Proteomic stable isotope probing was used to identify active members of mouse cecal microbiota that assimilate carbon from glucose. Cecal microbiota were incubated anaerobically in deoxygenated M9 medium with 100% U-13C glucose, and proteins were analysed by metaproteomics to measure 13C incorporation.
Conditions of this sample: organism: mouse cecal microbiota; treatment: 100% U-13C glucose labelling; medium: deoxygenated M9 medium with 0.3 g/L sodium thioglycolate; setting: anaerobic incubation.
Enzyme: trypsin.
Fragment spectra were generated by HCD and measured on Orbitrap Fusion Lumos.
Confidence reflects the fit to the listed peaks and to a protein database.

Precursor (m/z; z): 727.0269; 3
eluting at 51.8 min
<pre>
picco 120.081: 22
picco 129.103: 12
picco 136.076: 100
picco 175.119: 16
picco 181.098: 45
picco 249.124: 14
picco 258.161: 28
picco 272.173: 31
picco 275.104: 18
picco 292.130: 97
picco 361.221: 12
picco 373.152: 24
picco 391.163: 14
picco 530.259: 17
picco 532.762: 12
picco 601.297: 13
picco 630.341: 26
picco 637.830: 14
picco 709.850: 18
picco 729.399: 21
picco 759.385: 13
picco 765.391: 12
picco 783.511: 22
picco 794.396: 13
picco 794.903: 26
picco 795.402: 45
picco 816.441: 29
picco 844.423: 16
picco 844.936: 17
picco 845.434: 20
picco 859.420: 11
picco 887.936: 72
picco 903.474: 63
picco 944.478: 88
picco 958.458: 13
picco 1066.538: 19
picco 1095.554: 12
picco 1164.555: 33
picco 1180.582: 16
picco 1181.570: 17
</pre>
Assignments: none made
Peptide call: not identified